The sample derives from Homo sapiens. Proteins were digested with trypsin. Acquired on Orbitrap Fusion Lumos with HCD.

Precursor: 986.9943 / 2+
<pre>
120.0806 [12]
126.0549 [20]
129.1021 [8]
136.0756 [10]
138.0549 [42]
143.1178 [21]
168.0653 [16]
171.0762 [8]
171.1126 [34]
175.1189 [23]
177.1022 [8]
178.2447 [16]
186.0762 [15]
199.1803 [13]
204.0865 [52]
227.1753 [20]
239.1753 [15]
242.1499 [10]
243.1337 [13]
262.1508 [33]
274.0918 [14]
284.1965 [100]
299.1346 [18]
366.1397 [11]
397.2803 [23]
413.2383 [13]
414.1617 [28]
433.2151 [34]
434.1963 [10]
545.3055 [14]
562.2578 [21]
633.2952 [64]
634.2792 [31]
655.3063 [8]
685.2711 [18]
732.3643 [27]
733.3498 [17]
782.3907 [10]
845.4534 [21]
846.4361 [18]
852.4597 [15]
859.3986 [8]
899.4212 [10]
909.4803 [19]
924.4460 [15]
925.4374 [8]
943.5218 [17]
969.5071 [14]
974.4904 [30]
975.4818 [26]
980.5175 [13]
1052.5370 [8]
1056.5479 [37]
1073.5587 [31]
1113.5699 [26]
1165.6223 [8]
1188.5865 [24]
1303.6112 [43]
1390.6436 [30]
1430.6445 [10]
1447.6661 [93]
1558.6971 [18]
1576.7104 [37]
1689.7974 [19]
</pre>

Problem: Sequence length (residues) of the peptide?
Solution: The peptide is 19 residues long.

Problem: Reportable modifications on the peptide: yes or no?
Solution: The answer is yes: deamidation on Q5 and deamidation on N8.

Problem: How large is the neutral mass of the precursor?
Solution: It is 1971.974 Da, since (m/z − 1.00728) × 2 gives that value.

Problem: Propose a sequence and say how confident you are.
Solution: AVILQ(+0.98)GSN(+0.98)DVELVAEGNSR
How sure: 0.99

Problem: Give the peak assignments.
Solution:
175.12: y1
262.15: y2
433.22: y4
562.26: y5
633.30: y6
732.36: y7
845.45: y8
974.49: y9
1073.56: y10
1188.59: y11
1303.61: y12
1390.64: y13
1447.67: y14
1576.71: y15
1689.80: y16
171.11: b2
284.20: b3
397.28: b4
1430.64: y14-17
1558.70: y15-18
143.12: a2
199.18: internal IL-28
227.18: internal IL
243.13: internal LQ(+0.98)
413.24: internal ILQ(+0.98)G

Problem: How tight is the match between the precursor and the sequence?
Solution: That is an error of -0.4 ppm, since the calculated m/z is 986.9947.

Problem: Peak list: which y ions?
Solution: y1, y2, y4, y5, y6, y7, y8, y9, y10, y11, y12, y13, y14, y15 and y16.

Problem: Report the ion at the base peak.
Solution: It is b3 at m/z 284.1965: the first 3 residues (AVI), charge 1+.